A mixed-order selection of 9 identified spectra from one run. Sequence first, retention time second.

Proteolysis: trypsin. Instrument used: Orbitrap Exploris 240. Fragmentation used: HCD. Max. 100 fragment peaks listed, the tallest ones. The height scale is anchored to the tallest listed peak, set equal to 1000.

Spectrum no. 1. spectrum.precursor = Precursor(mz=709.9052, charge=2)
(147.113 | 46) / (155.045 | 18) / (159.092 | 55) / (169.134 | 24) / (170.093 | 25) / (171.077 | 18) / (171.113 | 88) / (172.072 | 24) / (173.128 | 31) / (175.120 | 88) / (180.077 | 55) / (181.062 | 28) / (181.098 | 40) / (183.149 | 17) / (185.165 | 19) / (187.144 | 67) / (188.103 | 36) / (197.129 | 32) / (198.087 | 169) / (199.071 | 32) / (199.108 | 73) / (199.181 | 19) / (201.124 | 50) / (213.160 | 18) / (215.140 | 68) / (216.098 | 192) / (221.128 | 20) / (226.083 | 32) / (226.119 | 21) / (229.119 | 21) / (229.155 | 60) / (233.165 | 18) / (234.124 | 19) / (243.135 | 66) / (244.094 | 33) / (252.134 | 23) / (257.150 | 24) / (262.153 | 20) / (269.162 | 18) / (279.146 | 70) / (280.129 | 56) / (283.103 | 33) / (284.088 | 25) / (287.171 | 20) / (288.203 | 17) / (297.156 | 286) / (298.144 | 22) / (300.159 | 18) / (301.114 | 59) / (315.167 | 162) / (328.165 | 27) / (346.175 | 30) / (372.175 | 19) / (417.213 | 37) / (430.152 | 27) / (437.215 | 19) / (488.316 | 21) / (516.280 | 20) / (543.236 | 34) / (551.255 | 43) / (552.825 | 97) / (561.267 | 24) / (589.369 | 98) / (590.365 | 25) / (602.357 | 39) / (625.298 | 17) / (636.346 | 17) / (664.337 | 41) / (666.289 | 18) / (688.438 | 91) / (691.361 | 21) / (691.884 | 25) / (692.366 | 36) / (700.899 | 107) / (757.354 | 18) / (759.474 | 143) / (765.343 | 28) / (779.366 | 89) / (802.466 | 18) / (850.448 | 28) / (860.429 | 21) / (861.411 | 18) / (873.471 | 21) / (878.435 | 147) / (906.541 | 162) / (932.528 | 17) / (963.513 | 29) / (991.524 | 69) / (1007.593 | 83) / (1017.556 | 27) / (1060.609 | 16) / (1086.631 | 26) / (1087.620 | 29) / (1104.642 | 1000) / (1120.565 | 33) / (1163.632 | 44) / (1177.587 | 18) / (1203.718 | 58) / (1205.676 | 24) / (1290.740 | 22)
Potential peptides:
  QSVPTFAVTSLLR (confidence 99%)
What each peak is: 169.134 int(VP-CO); 171.113 int(AV); 173.128 int(VT-CO); 175.120 y1; 181.098 int(PT-H2O); 188.103 a2; 197.129 int(VP); 198.087 b2-H2O; 199.071 b2-NH3; 199.108 int(PT); 201.124 int(VT); 216.098 b2; 287.171 a3; 288.203 y2; 297.156 b3-H2O; 298.144 b3-NH3; 315.167 b3; 328.165 int(PTF-H2O); 346.175 int(PTF); 417.213 int(PTFA); 488.316 y4; 516.280 int(PTFAV); 552.825 y10^2; 589.369 y5; 602.357 y11^2; 688.438 y6; 700.899 p-H2O^2; 759.474 y7; 906.541 y8; 1007.593 y9; 1086.631 y10-H2O; 1087.620 y10-NH3; 1104.642 y10; 1203.718 y11; 1290.740 y12
RT (min): 31.9

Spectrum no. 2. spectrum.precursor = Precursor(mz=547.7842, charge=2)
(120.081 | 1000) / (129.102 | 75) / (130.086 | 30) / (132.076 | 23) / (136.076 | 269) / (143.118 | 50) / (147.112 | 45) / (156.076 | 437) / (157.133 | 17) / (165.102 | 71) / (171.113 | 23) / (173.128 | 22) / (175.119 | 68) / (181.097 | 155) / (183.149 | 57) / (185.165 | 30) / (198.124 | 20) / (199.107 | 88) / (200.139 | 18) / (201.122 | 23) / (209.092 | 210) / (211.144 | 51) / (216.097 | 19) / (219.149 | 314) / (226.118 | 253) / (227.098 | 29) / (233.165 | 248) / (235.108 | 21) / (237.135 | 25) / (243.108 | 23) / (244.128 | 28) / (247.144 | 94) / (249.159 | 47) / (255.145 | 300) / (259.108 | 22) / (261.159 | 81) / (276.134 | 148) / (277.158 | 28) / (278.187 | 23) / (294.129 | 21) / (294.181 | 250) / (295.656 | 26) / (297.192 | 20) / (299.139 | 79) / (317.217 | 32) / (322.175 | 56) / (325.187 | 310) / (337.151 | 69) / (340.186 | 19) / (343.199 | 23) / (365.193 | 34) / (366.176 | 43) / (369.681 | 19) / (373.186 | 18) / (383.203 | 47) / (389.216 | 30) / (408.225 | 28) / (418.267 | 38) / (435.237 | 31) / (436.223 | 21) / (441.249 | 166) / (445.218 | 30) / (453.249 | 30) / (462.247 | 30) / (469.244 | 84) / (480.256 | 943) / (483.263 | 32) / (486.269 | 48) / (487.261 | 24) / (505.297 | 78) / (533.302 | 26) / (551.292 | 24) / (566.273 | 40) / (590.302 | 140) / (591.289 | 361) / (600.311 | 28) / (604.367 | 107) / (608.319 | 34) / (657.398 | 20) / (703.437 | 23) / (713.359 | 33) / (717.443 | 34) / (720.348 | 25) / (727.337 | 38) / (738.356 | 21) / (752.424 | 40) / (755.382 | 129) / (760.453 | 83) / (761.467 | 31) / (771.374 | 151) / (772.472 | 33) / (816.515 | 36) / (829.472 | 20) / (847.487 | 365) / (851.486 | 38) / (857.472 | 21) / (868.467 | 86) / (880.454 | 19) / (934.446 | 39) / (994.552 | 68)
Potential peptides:
  EPLFQPQVH (confidence 99%)
What each peak is: 120.081 imm F; 156.076 y1; 183.149 int(PL-CO); 198.124 int(QP-CO); 199.107 a2; 209.092 b2-H2O; 211.144 int(PL); 226.118 int(QP); 233.165 int(LF-CO); 237.135 y2-H2O; 255.145 y2; 261.159 int(LF); 276.134 int(FQ); 322.175 b3-H2O; 325.187 int(PQV); 340.186 b3; 365.193 y3-H2O; 366.176 y3-NH3; 369.681 y6-NH3^2; 373.186 int(FQP); 383.203 y3; 389.216 int(LFQ); 462.247 y4-H2O; 469.244 b4-H2O; 480.256 y4; 483.263 y8^2; 486.269 int(PLFQ); 591.289 y5-NH3; 608.319 y5; 738.356 y6-NH3; 755.382 y6; 868.467 y7
RT (min): 21.9

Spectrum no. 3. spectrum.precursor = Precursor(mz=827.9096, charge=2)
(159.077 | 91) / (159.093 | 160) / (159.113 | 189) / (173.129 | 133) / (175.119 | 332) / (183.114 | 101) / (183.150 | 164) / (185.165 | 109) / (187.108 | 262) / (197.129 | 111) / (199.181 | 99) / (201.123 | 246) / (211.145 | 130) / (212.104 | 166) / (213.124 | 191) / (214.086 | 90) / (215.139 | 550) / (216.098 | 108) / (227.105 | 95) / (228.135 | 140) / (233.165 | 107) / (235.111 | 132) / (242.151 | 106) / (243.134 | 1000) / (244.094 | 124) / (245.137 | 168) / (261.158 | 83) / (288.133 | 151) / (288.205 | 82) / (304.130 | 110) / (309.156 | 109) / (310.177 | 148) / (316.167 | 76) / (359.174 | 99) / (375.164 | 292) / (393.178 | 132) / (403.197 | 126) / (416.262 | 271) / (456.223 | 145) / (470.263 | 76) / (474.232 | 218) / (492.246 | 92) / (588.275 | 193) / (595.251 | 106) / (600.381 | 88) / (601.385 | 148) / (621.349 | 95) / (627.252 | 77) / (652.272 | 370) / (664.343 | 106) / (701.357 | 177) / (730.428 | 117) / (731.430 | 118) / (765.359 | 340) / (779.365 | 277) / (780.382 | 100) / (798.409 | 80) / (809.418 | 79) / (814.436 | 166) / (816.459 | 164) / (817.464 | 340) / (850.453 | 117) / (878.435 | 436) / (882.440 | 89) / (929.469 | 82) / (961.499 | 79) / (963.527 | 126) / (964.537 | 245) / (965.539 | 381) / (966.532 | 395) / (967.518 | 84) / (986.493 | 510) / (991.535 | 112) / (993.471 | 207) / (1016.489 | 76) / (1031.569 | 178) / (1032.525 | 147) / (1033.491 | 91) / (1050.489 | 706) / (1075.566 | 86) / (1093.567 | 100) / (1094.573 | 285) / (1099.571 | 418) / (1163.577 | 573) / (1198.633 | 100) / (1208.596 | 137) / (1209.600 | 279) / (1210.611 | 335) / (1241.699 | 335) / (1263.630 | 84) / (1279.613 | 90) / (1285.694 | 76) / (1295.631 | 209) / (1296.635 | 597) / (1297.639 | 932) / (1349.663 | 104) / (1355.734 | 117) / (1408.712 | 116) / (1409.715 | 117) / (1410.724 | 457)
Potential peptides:
  ASFSVLGDILGSAM[Oxidation]RD (confidence 99%)
What each peak is: 159.077 b2; 288.133 b3-H2O; 375.164 b4-H2O; 393.178 b4; 474.232 b5-H2O; 492.246 b5; 588.275 y6-CH4SO; 595.251 y5; 652.272 y6; 701.357 y7-CH4SO; 765.359 y7; 878.435 y8; 929.469 y9-CH4SO; 986.493 y10-CH4SO; 993.471 y9; 1050.489 y10; 1099.571 y11-CH4SO; 1163.577 y11; 1349.663 y13
RT (min): 35.4

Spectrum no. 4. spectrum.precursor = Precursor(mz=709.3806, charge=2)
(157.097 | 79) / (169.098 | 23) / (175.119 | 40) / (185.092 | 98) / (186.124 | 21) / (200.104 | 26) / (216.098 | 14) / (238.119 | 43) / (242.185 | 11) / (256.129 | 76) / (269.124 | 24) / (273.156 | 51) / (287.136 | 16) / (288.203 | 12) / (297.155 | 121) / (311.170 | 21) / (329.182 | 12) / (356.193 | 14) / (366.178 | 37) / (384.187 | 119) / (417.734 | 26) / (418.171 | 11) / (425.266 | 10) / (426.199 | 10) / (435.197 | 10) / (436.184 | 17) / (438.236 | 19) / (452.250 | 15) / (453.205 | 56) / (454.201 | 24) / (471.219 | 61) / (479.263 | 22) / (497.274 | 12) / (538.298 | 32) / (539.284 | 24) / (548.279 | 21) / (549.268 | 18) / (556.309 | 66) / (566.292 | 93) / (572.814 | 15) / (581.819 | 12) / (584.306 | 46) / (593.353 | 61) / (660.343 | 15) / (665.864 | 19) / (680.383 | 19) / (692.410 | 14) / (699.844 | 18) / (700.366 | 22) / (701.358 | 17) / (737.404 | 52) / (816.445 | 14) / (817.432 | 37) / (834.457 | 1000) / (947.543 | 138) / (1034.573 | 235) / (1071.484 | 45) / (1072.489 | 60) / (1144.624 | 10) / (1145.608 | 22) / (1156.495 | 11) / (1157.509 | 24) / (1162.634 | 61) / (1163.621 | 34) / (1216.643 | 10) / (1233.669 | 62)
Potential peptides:
  SPAQSLPGSPAHLR (confidence 99%)
What each peak is: 157.097 a2; 169.098 int(PA); 175.119 y1; 185.092 b2; 200.104 int(AQ); 216.098 int(QS); 238.119 b3-H2O; 256.129 b3; 269.124 int(AQS-H2O); 287.136 int(AQS); 288.203 y2; 297.155 int(PAQ); 311.170 int(QSL-H2O); 329.182 int(QSL); 356.193 a4; 366.178 b4-H2O; 384.187 b4; 417.734 y8^2; 425.266 y3; 453.205 b5-H2O; 471.219 b5; 497.274 int(PAQSL); 556.309 a6; 566.292 b6-H2O; 572.814 y11-H2O^2; 581.819 y11^2; 584.306 b6; 593.353 y5; 665.864 y13^2; 680.383 y6; 737.404 y7; 816.445 y8-H2O; 817.432 y8-NH3; 834.457 y8; 947.543 y9; 1034.573 y10; 1144.624 y11-H2O; 1145.608 y11-NH3; 1162.634 y11; 1216.643 y12-NH3; 1233.669 y12
RT (min): 16.9

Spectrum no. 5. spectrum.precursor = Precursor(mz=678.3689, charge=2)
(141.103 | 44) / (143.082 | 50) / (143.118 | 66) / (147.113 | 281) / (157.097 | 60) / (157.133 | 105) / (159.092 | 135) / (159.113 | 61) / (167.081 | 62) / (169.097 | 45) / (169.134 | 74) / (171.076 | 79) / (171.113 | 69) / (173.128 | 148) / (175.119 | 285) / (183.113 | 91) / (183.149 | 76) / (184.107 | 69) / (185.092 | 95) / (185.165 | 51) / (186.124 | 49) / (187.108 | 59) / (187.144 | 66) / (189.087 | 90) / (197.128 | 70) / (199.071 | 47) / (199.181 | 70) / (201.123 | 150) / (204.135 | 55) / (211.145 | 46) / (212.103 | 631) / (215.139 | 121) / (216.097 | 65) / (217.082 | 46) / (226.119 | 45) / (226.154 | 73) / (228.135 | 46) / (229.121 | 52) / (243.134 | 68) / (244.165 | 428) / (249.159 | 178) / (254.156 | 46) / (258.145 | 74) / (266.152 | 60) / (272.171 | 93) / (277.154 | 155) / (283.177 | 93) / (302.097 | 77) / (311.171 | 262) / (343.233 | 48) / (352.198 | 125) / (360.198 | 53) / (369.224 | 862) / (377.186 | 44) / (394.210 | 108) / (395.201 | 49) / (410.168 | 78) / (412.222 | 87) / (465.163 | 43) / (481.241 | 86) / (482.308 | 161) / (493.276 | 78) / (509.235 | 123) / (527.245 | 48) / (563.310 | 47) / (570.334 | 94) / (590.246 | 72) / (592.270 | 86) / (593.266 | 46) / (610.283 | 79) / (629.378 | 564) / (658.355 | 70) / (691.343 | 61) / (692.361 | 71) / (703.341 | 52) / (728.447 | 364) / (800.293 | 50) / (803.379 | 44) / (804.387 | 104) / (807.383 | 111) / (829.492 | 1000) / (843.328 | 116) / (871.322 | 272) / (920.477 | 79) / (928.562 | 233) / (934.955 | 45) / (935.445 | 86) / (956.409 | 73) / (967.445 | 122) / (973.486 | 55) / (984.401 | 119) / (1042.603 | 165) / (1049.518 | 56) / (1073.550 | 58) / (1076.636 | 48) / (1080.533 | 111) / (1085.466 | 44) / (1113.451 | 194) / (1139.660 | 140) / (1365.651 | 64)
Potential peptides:
  ESPNVTVFIPPR (confidence 99%)
What each peak is: 175.119 y1; 189.087 a2; 199.071 b2-H2O; 217.082 b2; 272.171 y2; 311.171 int(PNV); 352.198 y3-NH3; 369.224 y3; 410.168 b4-H2O; 412.222 int(PNVT); 482.308 y4; 509.235 b5-H2O; 527.245 b5; 570.334 y10^2; 610.283 b6-H2O; 629.378 y5; 658.355 int(PNVTVF); 728.447 y6; 829.492 y7; 928.562 y8; 1042.603 y9; 1139.660 y10
RT (min): 26.4

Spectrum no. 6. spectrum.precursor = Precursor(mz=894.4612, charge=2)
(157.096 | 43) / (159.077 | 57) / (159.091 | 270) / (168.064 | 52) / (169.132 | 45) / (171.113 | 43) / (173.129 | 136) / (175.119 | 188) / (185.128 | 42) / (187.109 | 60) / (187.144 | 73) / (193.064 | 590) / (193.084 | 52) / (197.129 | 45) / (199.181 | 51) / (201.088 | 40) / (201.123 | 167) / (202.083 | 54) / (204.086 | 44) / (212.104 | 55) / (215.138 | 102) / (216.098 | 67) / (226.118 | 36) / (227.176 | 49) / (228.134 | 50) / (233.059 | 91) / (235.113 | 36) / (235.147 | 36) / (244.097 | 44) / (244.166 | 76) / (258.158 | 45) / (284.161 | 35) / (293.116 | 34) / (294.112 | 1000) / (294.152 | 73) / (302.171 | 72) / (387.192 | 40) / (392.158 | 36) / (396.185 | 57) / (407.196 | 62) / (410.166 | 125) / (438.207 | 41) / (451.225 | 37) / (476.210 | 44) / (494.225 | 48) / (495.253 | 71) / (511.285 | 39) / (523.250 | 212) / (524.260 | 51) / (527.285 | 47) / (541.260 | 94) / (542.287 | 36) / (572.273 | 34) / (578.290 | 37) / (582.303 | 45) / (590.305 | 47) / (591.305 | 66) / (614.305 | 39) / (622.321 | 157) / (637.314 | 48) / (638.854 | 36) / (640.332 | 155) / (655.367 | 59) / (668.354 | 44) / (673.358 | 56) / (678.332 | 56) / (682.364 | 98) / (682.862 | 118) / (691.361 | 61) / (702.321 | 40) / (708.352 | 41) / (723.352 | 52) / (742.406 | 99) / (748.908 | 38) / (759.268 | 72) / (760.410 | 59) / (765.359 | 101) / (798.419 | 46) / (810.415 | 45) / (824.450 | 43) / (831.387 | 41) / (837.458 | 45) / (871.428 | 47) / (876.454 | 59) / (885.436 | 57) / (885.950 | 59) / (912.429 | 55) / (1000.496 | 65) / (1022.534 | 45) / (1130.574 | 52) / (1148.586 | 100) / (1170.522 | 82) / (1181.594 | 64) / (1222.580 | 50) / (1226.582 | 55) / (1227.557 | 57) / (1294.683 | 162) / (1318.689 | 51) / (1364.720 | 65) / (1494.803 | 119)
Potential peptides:
  ESGPGLVKPSQTLSLTC[Propionamide] (confidence 99%)
What each peak is: 171.113 int(GL); 173.129 int(LS-CO); 187.144 int(TL-CO); 193.064 y1; 197.129 int(TL-H2O); 201.123 int(LS); 215.138 int(TL); 216.098 int(SQ); 294.112 y2; 407.196 y3; 410.166 b5-H2O; 476.210 y4-H2O; 494.225 y4; 523.250 b6-H2O; 541.260 b6; 582.303 b12-H2O^2; 591.305 b12^2; 614.305 int(PSQTLS); 622.321 b7-H2O; 638.854 b13-H2O^2; 640.332 b7; 682.364 b14-H2O^2; 682.862 b14-NH3^2; 691.361 b14^2; 708.352 y6; 748.908 y14-H2O^2; 798.419 b16^2; 885.436 p-H2O^2; 885.950 p-NH3^2; 1130.574 y10-H2O; 1148.586 y10; 1181.594 b12; 1294.683 b13; 1364.720 b14-NH3; 1494.803 b15
RT (min): 25.5

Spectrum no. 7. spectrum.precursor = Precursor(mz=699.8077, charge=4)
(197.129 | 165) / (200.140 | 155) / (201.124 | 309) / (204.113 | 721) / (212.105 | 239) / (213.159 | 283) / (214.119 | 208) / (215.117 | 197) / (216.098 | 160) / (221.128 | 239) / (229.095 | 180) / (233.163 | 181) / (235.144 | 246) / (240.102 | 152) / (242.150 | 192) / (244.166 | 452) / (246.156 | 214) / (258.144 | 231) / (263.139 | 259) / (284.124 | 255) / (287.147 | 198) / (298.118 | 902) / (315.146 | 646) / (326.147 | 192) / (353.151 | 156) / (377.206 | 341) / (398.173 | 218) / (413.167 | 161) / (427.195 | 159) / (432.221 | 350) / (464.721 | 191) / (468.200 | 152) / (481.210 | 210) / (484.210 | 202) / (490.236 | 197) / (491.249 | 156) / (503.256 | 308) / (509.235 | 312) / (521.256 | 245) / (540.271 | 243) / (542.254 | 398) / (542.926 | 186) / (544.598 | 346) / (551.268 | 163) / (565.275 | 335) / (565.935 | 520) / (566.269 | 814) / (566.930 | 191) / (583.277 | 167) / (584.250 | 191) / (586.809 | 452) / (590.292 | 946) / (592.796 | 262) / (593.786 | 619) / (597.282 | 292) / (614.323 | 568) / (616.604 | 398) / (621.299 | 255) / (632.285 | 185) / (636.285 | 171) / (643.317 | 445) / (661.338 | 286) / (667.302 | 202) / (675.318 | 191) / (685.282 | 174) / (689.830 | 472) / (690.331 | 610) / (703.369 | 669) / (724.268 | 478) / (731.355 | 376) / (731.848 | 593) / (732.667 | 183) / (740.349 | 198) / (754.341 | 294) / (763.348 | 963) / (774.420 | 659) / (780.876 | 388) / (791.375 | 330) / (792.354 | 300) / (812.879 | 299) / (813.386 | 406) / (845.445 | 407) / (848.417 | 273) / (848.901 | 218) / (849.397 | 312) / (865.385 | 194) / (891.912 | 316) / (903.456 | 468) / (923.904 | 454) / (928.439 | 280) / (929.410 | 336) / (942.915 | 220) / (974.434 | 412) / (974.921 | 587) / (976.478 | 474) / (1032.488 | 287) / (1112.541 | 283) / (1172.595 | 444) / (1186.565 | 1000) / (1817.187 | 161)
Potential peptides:
  WQQGTTFTC[Trioxidation]AVM[Oxidation]HEALHNHYTEK (confidence 85%)
What each peak is: 258.144 y2-H2O; 287.147 a2; 298.118 b2-NH3; 315.146 b2; 377.206 y3; 464.721 y7^2; 509.235 y12^3; 521.256 y8^2; 540.271 y4; 542.254 y13^3; 565.935 y14^3; 566.269 y14^3 13C; 584.250 b5-NH3; 621.299 y10^2; 685.282 b6-NH3; 689.830 y11^2; 690.331 y11^2 13C; 731.355 y12-CH4SO^2; 732.667 y18^3; 754.341 y12-H2O^2; 763.348 y12^2; 791.375 y6; 812.879 y13^2; 813.386 y13^2 13C; 849.397 b7; 923.904 y15^2; 928.439 y7; 974.434 y16^2; 1112.541 y9
RT (min): 22.5

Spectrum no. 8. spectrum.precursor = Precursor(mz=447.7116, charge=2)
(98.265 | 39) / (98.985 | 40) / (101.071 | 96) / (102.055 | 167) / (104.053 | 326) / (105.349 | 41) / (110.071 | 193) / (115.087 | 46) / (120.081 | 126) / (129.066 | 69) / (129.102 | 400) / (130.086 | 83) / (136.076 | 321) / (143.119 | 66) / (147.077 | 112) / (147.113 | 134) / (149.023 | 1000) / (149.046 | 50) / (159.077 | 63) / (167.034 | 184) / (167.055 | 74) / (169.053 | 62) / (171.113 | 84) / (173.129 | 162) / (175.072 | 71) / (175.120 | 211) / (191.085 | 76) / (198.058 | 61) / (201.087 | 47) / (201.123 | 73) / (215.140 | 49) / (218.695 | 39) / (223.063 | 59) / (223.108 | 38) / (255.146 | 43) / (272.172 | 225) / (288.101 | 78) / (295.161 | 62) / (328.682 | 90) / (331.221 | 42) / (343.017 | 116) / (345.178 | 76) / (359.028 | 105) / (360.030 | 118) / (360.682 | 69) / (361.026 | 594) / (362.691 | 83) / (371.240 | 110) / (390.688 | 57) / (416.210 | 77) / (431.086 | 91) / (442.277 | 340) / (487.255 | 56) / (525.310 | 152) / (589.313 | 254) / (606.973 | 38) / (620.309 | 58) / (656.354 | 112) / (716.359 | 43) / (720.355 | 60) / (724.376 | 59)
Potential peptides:
  SSMM[Oxidation]AVPR (confidence 99%)
What each peak is: 104.053 imm M; 147.077 a2; 175.072 b2; 175.120 y1; 255.146 y2-NH3; 272.172 y2; 288.101 b3-H2O; 295.161 y5^2; 328.682 y6-CH4SO^2; 360.682 y6^2; 371.240 y3; 442.277 y4; 589.313 y5; 656.354 y6-CH4SO; 720.355 y6
RT (min): 14.2

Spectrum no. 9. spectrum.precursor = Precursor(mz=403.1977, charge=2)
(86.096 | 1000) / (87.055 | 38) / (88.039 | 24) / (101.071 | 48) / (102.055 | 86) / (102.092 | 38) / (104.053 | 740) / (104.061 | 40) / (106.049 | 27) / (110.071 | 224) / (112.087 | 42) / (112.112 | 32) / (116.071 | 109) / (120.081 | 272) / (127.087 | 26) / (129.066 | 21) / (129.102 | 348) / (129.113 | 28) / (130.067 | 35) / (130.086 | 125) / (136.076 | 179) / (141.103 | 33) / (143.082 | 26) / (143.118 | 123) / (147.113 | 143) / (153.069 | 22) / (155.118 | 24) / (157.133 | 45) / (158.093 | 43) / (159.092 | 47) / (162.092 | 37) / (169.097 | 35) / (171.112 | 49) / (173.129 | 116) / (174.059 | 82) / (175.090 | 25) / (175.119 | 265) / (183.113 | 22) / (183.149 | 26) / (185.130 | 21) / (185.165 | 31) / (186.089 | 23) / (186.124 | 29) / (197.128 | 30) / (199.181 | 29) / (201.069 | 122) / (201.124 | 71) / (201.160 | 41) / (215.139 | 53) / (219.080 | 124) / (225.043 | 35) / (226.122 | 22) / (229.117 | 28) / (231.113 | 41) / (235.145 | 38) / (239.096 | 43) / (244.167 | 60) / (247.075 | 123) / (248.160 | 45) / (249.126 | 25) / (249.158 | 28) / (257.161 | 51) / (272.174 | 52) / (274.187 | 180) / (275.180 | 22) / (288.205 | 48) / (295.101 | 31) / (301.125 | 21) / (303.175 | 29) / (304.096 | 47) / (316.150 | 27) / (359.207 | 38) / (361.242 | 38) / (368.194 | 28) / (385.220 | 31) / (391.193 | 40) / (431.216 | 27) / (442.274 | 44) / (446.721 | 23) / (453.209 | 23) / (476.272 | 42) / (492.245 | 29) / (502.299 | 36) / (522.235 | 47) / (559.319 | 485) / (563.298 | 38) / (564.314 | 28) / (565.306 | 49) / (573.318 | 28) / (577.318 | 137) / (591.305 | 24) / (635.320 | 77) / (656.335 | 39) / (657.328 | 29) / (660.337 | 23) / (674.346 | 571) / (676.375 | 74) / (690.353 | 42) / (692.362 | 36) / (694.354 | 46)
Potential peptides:
  MDGVEVR (confidence 98%)
What each peak is: 88.039 imm D; 102.055 imm E; 104.053 imm M; 112.087 imm R-NH3; 129.113 imm R; 158.093 y1-NH3; 175.119 y1; 219.080 a2; 247.075 b2; 257.161 y2-NH3; 274.187 y2; 304.096 b3; 385.220 y3-H2O; 502.299 y4; 559.319 y5; 656.335 y6-H2O; 674.346 y6
RT (min): 15.7